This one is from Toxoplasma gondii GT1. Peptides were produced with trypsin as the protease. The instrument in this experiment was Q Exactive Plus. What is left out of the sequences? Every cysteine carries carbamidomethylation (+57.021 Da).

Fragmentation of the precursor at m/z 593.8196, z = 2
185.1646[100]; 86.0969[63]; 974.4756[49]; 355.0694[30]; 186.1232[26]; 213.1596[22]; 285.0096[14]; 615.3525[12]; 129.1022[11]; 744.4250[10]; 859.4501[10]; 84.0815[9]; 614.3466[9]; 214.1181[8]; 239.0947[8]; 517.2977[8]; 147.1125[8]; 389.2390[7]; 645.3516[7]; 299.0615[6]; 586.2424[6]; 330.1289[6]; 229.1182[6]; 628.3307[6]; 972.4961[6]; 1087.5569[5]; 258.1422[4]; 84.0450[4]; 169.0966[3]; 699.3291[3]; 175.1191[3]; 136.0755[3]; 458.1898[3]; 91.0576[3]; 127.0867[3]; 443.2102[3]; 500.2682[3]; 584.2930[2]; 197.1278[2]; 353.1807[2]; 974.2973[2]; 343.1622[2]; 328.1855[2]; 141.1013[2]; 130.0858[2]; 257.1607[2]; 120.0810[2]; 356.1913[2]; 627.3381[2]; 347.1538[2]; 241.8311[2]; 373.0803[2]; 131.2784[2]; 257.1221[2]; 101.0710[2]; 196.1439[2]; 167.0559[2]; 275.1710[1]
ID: VIDDVQQLEK - high
Modifications: none
Theoretical neutral mass: 1185.6241 Da
Mass error: +0.4 ppm
Explained intensity: 68%
Neutral mass: 1185.625 Da
Order not shown by the fragments: L8-E9
Identified fragments: {"84.0450": "Imm-E-H2O", "84.0815": "Imm-K-NH3", "86.0969": "Imm-L/I", "101.0710": "Imm-Q", "129.1022": "y1-H2O", "130.0858": "y1-NH3", "147.1125": "y1", "185.1646": "a2", "213.1596": "b2", "229.1182": "internal-ID", "257.1221": "internal-QQ", "258.1422": "y2-H2O", "328.1855": "b3", "330.1289": "internal-DDV", "343.1622": "internal-DVQ", "356.1913": "internal-VQQ", "389.2390": "y3", "443.2102": "b4", "458.1898": "internal-DDVQ", "500.2682": "y4-NH3", "517.2977": "y4", "627.3381": "y5-H2O", "628.3307": "y5-NH3", "645.3516": "y5", "744.4250": "y6", "859.4501": "y7", "974.4756": "y8", "1087.5569": "y9"}